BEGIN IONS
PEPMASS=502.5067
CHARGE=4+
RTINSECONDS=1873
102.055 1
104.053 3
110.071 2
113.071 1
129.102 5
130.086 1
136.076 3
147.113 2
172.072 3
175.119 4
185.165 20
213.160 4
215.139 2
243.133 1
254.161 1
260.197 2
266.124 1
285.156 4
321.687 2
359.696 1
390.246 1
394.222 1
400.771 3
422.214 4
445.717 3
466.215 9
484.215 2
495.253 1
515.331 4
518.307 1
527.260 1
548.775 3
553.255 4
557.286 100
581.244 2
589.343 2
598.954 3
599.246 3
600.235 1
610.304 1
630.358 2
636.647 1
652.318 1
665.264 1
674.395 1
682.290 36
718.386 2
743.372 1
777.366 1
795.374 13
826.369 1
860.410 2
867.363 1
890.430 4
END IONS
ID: VITDGRHDPRDDDLNLR
Confidence: 99%
Close rivals: none
Modifications: none | Precursor mass error: +2.4 ppm | Matched intensity: 58% | Bond coverage: 7 of 16 | Organism: Homo sapiens | Observed mass: 2005.998 Da | Stretches of unproven order: T3-D8, P9-R10, L14-L16
Identified fragments:
110.07 → immonium H
175.12 → y1
185.17 → a2
213.16 → b2
215.14 → int(IT)
254.16 → int(PR)
466.22 → int(DGRH)
484.22 → int(DPRD)
515.33 → y4
548.78 → y9-NH3²⁺
557.29 → y9²⁺
598.95 → y15³⁺
599.25 → int(PRDDD)
630.36 → y5
636.65 → y16³⁺
860.41 → y7
Likely also present: HQGVMVGMGQKDSYVGDEAQSKR (5+, m/z 502.24): b2 266.12, y3 390.25, b4 422.21, y4 518.31, b5 553.26, y5 589.34, y6 718.39, y8 890.43

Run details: Derived from Homo sapiens. Deep proteome mapping of normal healthy human ureter tissue. Whole-tissue protein extract was prefractionated by OFFGel isoelectric focusing into 12 fractions, each digested and analysed separately, and the resulting proteome was compared qualitatively with urine, urinary exosome, kidney, bladder and prostate databases. Conditions of this sample: run type: fraction series; material: ureter tissue; clinical group: healthy; extract: whole tissue protein extract, OFFGel isoelectric focusing prefractionation, tryptic digest; method: Q Exactive, 120 min reversed-phase gradient, DDA; fraction: OFFGel fraction 3. Fragmentation was done with HCD.